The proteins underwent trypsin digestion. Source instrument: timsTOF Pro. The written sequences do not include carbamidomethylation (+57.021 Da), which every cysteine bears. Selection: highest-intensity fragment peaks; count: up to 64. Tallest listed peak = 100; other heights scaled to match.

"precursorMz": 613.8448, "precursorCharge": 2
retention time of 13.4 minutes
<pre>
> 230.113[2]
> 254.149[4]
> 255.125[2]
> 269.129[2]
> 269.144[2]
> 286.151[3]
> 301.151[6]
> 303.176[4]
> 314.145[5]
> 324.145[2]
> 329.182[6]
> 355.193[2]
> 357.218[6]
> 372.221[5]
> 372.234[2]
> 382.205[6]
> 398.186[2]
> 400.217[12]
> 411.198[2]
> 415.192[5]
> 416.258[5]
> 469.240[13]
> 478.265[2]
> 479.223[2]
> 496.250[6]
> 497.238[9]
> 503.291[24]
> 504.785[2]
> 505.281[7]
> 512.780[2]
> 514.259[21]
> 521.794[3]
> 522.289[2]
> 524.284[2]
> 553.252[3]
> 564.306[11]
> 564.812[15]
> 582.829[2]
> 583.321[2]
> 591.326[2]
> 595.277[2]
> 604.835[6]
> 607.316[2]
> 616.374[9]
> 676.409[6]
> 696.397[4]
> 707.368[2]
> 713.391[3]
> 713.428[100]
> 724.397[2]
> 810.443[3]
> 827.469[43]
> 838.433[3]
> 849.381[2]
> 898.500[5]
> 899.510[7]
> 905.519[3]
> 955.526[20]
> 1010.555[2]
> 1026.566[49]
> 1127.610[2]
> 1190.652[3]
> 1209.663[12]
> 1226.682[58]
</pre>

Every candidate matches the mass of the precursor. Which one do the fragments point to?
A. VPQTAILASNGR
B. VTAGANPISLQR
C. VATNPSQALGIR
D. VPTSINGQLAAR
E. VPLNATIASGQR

Option: B; peptide: VTAGANPISLQR.

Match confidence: firm
Ion assignments: 303.176 y2, 416.258 y3, 503.291 y4, 616.374 y5, 713.428 y6, 357.218 y6²⁺, 827.469 y7, 898.500 y8, 955.526 y9, 478.265 y9²⁺, 1026.566 y10, 1127.610 y11, 564.306 y11²⁺, 329.182 b4, 400.217 b5, 514.259 b6, 724.397 b8, 286.151 y2-NH3, 696.397 y6-NH3, 810.443 y7-NH3, 504.785 y10-H2O²⁺, 254.149 b3-H2O, 382.205 b5-H2O, 496.250 b6-H2O, 497.238 b6-NH3, 707.368 b8-NH3, 372.221 a5, 604.835 prec-H2O²⁺, 1226.682 prec, 230.113 int. TAG, 301.151 int. TAGA, 314.145 int. AGAN, 564.812 y11²⁺ isotope